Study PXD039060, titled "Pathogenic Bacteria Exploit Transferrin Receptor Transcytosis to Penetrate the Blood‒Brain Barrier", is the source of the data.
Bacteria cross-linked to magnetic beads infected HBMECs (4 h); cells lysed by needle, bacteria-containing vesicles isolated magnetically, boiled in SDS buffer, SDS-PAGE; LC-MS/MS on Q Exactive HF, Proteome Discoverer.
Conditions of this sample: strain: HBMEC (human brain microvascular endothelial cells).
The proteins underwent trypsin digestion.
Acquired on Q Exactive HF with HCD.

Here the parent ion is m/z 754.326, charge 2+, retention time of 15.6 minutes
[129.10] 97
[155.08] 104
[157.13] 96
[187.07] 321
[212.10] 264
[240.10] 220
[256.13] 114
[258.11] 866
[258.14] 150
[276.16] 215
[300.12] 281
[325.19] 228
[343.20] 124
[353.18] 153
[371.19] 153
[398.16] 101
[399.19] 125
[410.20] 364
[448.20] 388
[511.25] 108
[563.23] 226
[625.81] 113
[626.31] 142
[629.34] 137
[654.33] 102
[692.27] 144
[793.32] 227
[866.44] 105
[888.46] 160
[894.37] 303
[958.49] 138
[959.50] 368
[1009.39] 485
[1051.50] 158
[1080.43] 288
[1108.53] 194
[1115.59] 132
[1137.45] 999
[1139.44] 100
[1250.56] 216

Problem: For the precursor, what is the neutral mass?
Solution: (m/z − 1.00728) × 2 = 1506.637 Da.

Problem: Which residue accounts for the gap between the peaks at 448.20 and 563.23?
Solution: The step is 115.03; aspartate (D) has residue mass 115.03 and matches it.

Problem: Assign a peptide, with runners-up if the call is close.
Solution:
1) EGALGADTTEDGDEK	high, 99%

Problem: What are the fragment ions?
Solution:
m/z 129.10: y1-H2O
m/z 187.07: b2
m/z 240.10: b3-H2O
m/z 258.11: b3
m/z 258.14: y2-H2O
m/z 276.16: y2
m/z 343.20: a4
m/z 353.18: b4-H2O
m/z 371.19: b4
m/z 410.20: b5-H2O
m/z 448.20: y4
m/z 563.23: y5
m/z 692.27: y6
m/z 793.32: y7
m/z 894.37: y8
m/z 1009.39: y9
m/z 1080.43: y10
m/z 1137.45: y11

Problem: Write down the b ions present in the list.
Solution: b2, b3 and b4.